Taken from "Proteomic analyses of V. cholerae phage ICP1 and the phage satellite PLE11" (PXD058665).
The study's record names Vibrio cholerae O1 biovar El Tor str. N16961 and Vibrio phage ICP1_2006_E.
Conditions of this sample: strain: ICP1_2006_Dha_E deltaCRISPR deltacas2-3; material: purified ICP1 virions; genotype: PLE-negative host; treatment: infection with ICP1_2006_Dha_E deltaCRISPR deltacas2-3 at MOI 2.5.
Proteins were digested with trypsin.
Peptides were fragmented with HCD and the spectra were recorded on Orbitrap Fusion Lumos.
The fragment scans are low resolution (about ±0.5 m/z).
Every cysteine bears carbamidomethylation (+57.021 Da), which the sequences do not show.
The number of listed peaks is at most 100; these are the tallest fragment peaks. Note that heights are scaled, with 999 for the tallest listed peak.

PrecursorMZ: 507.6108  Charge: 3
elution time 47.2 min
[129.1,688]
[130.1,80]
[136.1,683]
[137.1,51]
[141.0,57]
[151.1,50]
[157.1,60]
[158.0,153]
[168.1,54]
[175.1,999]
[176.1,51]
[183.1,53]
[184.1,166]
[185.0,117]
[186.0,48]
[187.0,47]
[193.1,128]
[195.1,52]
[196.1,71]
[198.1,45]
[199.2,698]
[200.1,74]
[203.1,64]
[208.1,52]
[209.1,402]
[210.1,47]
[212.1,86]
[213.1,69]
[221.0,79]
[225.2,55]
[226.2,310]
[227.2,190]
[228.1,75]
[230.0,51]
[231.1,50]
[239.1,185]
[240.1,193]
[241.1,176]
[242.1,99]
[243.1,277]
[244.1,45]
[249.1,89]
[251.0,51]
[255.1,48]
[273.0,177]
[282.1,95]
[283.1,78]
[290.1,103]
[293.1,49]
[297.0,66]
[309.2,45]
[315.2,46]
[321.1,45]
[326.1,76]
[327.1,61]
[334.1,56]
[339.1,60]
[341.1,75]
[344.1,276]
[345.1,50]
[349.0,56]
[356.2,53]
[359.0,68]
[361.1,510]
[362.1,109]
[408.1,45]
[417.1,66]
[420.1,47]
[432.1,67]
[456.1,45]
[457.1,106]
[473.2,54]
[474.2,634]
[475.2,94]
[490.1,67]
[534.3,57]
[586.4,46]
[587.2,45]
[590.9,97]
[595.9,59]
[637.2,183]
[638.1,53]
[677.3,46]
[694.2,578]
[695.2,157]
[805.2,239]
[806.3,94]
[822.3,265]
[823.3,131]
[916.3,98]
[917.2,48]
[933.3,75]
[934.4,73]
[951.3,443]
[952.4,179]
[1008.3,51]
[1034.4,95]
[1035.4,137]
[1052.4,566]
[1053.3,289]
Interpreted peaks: imm. Y = 136.1; y1-NH3 = 158.0; y1 = 175.1; a2 = 199.2; b2-H2O = 209.1; y2-NH3 = 273.0; y2 = 290.1; b3 = 341.1; y3-NH3 = 344.1; y3 = 361.1; y3 isotope = 362.1; y4-H2O = 456.1; y4-NH3 = 457.1; y4 = 474.2; y4 isotope = 475.2; y10^2+ = 590.9; y5 = 637.2; y5 isotope = 638.1; y6 = 694.2; y6 isotope = 695.2; y7 = 822.3; y7 isotope = 823.3; y8 = 951.3; y8 isotope = 952.4; y9-H2O = 1034.4; y9-NH3 = 1035.4; y9 = 1052.4; y9 isotope = 1053.3
Interpretation: LLNKTEQGYIADR [0.99]
Modified residues: none; Formula: C66H109N19O22; Theoretical neutral mass: 1519.7995 Da; Precursor error: +7.3 ppm; Share of listed intensity explained: 56%; Protein: Conserved structural protein (ORF84, F1D1A6); Position in protein: 315-327; Precursor neutral mass: 1519.811 Da; Stretches of unproven order: L1-N3